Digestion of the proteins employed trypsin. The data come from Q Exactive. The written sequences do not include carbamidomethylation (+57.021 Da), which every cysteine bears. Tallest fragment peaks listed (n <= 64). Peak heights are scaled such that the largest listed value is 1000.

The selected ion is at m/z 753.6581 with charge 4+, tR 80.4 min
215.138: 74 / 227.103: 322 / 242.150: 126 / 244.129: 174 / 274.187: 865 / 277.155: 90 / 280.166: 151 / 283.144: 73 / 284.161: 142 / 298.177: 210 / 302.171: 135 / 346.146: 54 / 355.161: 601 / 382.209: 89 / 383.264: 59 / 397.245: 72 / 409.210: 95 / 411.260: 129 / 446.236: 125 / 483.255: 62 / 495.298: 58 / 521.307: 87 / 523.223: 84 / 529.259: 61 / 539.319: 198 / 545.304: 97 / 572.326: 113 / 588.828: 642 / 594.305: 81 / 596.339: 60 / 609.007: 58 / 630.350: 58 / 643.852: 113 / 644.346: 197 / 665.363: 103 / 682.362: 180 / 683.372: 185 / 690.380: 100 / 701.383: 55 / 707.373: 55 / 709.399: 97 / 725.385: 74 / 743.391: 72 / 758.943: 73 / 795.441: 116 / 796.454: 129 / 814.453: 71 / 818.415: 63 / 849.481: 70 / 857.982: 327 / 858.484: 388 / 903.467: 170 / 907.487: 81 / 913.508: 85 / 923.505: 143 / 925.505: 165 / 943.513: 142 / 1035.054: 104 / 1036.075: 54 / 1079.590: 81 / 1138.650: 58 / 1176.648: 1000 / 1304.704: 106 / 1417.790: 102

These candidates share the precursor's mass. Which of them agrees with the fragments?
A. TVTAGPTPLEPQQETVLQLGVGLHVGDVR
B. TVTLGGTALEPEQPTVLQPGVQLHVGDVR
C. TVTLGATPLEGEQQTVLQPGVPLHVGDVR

Answer: B
Matched b and y fragment ions: 7 for A, 20 for B and 9 for C.

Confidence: near certain
Matched peaks: 1176.65 [y11], 274.19 [y2], 588.83 [y11^2], 355.16 [int PEQ], 858.48 [y16^2 13C], 857.98 [y16^2], 227.10 [int EP], 298.18 [int PTV], 539.32 [int PTVLQ], 644.35 [y12-NH3^2], 683.37 [b8-H2O], 682.36 [y6], 925.51 [b10-H2O], 280.17 [int PTV-H2O], 923.51 [y8], 943.51 [b10], 284.16 [b3-H2O], 302.17 [b3], 411.26 [int PTVL], 796.45 [b9-H2O], 242.15 [int LQ], 446.24 [y4], 795.44 [y7], 572.33 [y16^3], 643.85 [y12-H2O^2], 1304.70 [y12], 1035.05 [y19^2], 1417.79 [y13], 690.38 [y19^3], 709.40 [y13^2], 545.30 [y5], 382.21 [int QPGV], 913.51 [y17-NH3^2], 1079.59 [y10], 215.14 [int TL], 397.25 [b4-H2O], 630.35 [b7], 701.38 [b8]